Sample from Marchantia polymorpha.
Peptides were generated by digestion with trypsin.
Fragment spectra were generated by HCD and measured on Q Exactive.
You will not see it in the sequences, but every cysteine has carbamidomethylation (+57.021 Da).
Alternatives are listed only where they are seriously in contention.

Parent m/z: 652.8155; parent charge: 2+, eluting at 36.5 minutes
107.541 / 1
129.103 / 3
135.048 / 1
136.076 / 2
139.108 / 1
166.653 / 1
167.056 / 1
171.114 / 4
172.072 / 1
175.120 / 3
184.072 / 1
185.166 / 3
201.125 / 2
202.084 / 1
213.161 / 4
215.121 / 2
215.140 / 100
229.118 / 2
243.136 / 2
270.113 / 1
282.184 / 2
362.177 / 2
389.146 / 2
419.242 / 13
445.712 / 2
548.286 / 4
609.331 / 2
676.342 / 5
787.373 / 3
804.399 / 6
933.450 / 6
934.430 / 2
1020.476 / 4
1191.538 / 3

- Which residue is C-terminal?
  The residue is arginine (R).

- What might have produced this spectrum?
  LGNSEQQEPFR
Probability correct: 99%

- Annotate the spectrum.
  b2 (171.114), y1 (175.120), y3 (419.242), y4 (548.286), y5 (676.342), y6-NH3 (787.373), y6 (804.399), y7 (933.450), y8 (1020.476), y10 (1191.538)

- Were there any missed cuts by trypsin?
  Count: 0.

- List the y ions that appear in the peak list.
  y1, y3, y4, y5, y6, y7, y8 and y10.

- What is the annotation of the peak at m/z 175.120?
  mz=175.120; ion=y1; description=the last residue (R), charge 1+